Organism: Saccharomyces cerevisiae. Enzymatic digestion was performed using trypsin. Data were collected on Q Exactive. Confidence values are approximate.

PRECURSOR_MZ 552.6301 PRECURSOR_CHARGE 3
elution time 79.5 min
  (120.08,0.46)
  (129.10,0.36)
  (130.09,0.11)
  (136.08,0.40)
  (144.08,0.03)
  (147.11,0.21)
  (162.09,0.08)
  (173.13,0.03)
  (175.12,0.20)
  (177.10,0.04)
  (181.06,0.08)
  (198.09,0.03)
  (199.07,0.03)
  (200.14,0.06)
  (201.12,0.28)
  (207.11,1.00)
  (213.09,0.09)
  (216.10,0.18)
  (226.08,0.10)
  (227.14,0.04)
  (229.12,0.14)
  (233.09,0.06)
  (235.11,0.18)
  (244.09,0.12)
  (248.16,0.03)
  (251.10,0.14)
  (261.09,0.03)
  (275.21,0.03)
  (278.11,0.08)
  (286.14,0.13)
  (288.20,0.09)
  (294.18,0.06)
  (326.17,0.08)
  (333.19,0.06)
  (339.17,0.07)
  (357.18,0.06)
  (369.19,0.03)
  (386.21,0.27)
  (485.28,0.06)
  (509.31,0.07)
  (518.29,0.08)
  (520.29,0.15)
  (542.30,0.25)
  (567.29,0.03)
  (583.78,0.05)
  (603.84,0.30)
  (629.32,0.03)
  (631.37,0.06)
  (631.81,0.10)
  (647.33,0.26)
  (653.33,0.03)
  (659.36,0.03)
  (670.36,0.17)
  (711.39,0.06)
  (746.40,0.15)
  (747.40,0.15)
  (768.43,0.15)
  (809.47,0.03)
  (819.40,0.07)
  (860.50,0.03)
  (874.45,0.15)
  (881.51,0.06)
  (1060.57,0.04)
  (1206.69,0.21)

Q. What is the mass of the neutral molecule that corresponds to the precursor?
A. 1654.868 Da, calculated as (m/z − 1.00728) × 3.

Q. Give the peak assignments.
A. 147.11 y1 +K; 275.21 y2 +K; 631.37 y5 +QDL; 768.43 y6 +H; 881.51 y7 +L; 1206.69 y10 +PDL; 603.84 y10++; 711.39 y12++ +SQ; 235.11 b2 +SF; 129.10 y1-H2O; 130.09 y1-NH3; 659.36 y11-NH3++; 207.11 a2; 326.17 int. PDL; 357.18 int. QDL; 120.08 imm F

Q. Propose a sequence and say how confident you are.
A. SFSQPDLLHQDLKK, very strong, 99%

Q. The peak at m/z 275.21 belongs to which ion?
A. Ion y2 is the peak at m/z 275.21: the last 2 residues (KK), charge 1+.

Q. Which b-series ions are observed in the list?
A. b2.

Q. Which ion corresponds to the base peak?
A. The peak at m/z 207.11 comes from a2, that is, the first 2 residues (SF), charge 1+, minus CO.

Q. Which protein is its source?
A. Sulfite reductase [NADPH] flavoprotein component (MET10, P39692), residues 45 to 58.